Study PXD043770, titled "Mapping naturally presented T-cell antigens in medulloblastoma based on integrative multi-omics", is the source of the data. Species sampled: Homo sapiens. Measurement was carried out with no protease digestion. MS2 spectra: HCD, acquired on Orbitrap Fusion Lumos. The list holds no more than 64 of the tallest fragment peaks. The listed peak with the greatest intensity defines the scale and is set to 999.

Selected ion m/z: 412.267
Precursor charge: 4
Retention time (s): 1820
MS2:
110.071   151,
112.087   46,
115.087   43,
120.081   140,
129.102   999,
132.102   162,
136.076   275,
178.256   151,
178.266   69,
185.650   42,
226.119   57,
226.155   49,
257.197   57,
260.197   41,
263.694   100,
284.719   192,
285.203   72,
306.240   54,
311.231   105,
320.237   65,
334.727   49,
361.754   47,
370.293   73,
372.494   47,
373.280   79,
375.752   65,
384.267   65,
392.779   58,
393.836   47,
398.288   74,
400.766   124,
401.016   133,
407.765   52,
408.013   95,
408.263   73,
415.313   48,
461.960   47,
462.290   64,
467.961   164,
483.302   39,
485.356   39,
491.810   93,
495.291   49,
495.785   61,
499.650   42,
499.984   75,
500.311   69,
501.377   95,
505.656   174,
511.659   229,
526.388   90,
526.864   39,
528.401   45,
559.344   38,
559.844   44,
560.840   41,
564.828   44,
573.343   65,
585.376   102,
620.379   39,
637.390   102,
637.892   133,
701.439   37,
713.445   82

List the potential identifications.
RKLKIQQSYKKLL (very high, 99%)

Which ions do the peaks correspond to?
136.076  immonium Y
505.656  b12 3+
467.961  b11 3+
132.102  y1
637.892  b10 2+ M+1
311.231  b5-H2O 2+
637.390  b10 2+
263.694  b4 2+
408.013  parent-NH3 4+
501.377  y4
491.810  b8 2+
526.388  b4
373.280  y3
398.288  b3
408.263  parent-NH3 4+ M+1
370.293  a3
285.203  b2
573.343  b9 2+
320.237  b5 2+
384.267  b6 2+
375.752  b6-NH3 2+
495.785  y8-NH3 2+
407.765  parent-H2O 4+
495.291  y8-H2O 2+
112.087  immonium R-NH3
564.828  b9-NH3 2+
560.840  y9 2+
483.302  b8-NH3 2+
701.439  b11 2+

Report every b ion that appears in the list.
b2, b3, b4, b5, b6, b8, b9, b10, b11 and b12.

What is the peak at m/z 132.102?
What appears at m/z 132.102 is y1, namely the last residue (L), charge 1+.